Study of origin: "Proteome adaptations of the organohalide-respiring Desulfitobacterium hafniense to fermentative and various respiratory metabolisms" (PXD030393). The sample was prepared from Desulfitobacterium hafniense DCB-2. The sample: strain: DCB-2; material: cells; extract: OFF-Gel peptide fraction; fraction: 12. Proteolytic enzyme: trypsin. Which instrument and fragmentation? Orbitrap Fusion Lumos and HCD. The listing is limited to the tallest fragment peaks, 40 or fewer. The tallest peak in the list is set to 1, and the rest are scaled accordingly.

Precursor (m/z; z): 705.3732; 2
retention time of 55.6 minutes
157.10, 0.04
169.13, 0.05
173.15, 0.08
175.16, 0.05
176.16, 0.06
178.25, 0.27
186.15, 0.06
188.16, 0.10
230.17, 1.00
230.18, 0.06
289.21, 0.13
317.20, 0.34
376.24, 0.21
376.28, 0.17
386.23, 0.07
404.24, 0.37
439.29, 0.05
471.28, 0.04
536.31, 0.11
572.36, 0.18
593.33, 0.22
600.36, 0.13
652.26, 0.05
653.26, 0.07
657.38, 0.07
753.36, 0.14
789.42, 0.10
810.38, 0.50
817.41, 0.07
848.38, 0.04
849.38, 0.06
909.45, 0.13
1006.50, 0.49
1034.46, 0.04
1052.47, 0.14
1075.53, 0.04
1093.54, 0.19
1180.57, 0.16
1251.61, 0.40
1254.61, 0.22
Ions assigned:
tag ion: 230.17
y5: 810.38
y7: 1006.50
b2: 404.24
b1: 317.20
y3: 593.33
a2: 376.24
y8: 1093.54
a4: 572.36
y1: 376.28
y4: 753.36
b4: 600.36
a1: 289.21
y6: 909.45
y2: 536.31
a6: 789.42
b2-H2O: 386.23
b6: 817.41
b5: 657.38
b8: 1034.46
internal VG: 157.10
y8-H2O: 1075.53
What it could be:
1. [TMT6plex]-SSPVGC[Carbamidomethyl]GC[Carbamidomethyl]K[TMT6plex] - 99%
Monoisotopic mass: 1408.7209 Da | Precursor mass error: +7.8 ppm | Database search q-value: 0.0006 | Protein: Dinitrogenase iron-molybdenum cofactor biosynthesis protein (Dhaf_0222, B8G0M1) | Protein positions: 41-49 | Species: Desulfitobacterium hafniense | Neutral mass: 1408.732 Da | Termini: one end was not made by the enzyme